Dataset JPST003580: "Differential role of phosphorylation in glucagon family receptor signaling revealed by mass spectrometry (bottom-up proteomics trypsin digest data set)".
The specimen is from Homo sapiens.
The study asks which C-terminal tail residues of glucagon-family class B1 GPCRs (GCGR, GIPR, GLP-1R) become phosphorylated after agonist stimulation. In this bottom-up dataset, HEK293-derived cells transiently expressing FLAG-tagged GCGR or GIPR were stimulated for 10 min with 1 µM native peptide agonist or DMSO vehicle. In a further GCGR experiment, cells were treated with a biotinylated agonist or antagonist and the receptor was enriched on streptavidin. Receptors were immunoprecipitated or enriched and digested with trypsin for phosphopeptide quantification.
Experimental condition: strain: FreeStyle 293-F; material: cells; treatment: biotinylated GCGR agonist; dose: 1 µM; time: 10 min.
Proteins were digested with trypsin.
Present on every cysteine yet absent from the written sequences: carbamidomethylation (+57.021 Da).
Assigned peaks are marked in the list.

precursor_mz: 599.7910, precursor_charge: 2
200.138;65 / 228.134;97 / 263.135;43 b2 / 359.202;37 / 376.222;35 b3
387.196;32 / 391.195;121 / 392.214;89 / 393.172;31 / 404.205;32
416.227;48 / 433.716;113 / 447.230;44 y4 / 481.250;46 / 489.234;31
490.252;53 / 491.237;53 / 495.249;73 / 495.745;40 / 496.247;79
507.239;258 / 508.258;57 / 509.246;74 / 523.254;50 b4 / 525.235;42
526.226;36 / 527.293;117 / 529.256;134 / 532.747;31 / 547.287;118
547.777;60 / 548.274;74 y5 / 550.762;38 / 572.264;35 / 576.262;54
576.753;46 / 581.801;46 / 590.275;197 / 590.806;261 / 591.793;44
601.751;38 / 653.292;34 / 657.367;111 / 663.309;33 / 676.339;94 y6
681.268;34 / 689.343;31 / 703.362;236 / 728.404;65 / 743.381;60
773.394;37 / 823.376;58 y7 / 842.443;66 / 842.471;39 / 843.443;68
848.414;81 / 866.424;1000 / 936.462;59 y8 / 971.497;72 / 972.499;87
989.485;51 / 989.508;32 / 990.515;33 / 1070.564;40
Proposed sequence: VYLM[Oxidation]QTSGQR (confidence 0.90)
PTMs: oxidation on M4
Calculated mass: 1197.5812 Da
Intensity explained: 8%
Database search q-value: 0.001
Protein match: ATP-binding cassette sub-family B member 10, mitochondrial (ABCB10, Q9NRK6)
Protein positions: 233-242
Precursor neutral mass: 1197.567 Da
Residues the ladder does not order: V1-Y2, S7-R10